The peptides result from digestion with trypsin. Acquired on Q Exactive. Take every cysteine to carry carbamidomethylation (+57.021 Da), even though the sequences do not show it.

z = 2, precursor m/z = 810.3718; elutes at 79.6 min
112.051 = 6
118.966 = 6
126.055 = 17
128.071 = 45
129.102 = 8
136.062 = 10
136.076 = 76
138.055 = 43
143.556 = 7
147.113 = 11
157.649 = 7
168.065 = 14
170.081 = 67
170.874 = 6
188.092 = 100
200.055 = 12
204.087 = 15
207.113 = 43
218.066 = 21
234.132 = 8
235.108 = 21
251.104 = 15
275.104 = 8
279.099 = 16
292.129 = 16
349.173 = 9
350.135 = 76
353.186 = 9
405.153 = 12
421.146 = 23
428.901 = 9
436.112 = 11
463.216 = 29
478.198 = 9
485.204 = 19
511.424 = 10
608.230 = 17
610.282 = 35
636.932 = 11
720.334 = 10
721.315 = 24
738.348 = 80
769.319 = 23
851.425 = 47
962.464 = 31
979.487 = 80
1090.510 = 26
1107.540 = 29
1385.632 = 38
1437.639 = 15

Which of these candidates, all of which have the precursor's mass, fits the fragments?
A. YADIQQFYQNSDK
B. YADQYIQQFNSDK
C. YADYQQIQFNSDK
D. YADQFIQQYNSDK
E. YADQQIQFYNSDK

It's C: YADYQQIQFNSDK.

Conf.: high
Fragment annotation: 129.102 [y1-H2O]; 136.076 [immonium Y]; 147.113 [y1]; 207.113 [a2]; 235.108 [b2]; 251.104 [internal DY-CO]; 279.099 [internal DY]; 292.129 [internal YQ]; 349.173 [y3]; 350.135 [b3]; 463.216 [y4]; 610.282 [y5]; 720.334 [y6-H2O]; 721.315 [y6-NH3]; 738.348 [y6]; 769.319 [b6]; 851.425 [y7]; 962.464 [y8-NH3]; 979.487 [y8]; 1090.510 [y9-NH3]; 1107.540 [y9]; 1385.632 [y11]